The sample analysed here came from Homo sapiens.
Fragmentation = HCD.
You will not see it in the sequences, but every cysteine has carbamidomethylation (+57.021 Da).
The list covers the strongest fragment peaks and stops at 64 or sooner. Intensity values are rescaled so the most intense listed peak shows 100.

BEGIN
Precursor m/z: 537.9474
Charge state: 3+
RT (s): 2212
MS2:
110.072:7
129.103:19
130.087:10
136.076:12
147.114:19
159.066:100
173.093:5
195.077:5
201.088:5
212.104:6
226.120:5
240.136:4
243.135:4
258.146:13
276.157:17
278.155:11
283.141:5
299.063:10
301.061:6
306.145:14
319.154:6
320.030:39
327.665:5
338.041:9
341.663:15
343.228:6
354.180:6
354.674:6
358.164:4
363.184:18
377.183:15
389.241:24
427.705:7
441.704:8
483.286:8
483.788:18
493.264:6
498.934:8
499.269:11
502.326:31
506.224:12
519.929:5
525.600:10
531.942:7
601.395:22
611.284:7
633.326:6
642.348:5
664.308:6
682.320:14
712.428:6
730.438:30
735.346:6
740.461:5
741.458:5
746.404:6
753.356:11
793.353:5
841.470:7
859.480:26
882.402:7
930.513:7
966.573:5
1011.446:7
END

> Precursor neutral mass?
Using (m/z − 1.00728) × 3, the mass is 1610.820 Da.

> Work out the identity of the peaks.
{"147.114": "y1", "276.157": "y2", "389.241": "y3", "502.326": "y4", "601.395": "y5", "730.438": "y6", "859.480": "y7", "930.513": "y8", "258.146": "b2", "611.284": "b5", "306.145": "b5^2+", "682.320": "b6", "341.663": "b6^2+", "753.356": "b7", "377.183": "b7^2+", "882.402": "b8", "441.704": "b8^2+", "1011.446": "b9", "506.224": "b9^2+", "129.103": "y1-H2O", "130.087": "y1-NH3", "712.428": "y6-H2O", "841.470": "y7-H2O", "240.136": "b2-H2O", "664.308": "b6-H2O", "735.346": "b7-H2O", "531.942": "prec-H2O^3+", "173.093": "internal AE-CO", "201.088": "internal AE", "243.135": "internal LE", "358.164": "internal EEV", "110.072": "immonium H"}

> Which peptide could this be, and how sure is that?
(+42.01)-SKHTDAAEEVLLEK (99%)

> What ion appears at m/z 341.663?
The m/z 341.663 peak is b6^2+, meaning the first 6 residues (SKHTDA), charge 2+.